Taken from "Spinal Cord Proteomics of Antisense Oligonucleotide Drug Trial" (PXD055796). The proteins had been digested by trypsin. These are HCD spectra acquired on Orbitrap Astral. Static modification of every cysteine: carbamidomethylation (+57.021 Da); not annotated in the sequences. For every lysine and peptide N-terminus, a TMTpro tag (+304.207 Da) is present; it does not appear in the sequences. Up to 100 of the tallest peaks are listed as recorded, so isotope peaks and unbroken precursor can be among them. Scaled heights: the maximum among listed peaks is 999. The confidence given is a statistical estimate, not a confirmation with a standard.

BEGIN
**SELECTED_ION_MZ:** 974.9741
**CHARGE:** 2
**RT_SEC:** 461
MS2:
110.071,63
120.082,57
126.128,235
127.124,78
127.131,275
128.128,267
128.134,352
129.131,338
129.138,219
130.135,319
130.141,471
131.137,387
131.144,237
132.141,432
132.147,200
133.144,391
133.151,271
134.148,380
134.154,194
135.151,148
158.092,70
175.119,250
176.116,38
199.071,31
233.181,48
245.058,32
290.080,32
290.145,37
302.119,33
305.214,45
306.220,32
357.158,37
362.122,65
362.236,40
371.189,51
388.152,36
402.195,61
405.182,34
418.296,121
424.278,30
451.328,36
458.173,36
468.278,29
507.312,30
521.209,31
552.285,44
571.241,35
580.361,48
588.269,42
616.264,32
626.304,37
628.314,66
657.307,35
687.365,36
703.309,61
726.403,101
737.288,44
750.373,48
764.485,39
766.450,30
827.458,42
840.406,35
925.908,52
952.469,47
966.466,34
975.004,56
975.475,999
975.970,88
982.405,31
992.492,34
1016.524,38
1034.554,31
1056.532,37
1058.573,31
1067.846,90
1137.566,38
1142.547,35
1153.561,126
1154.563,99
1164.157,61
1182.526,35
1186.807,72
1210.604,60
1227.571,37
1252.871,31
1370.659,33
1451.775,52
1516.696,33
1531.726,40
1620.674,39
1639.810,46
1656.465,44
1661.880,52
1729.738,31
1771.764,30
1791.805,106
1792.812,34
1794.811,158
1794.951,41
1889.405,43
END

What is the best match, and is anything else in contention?
TTCEAFQLQEFDR
Match confidence: 99%

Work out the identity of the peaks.
130.141 (tag reporter), 132.141 (tag reporter), 133.144 (tag reporter), 131.137 (tag reporter), 134.148 (tag reporter), 128.134 (tag reporter), 129.131 (tag reporter), 130.135 (tag reporter), 127.131 (tag reporter), 133.151 (tag reporter), 128.128 (tag reporter), 175.119 (y1+), 131.144 (tag reporter), 126.128 (tag reporter), 129.138 (tag reporter), 132.147 (tag reporter), 134.154 (tag reporter), 135.151 (tag reporter), 1153.561 (y9+), 1154.563 (y9+ M+1), 127.124 (tag reporter), 158.092 (y1-NH3+), 120.082 (immonium F), 305.214 (tag ion), 290.145 (y2+), 1142.547 (b7+), 966.466 (prec-NH3++), 507.312 (b2+)

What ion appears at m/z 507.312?
m/z 507.312: b2+, the first 2 residues (TT), charge 1+.

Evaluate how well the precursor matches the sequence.
The theoretical m/z is 974.9733, which gives an error of +0.8 ppm.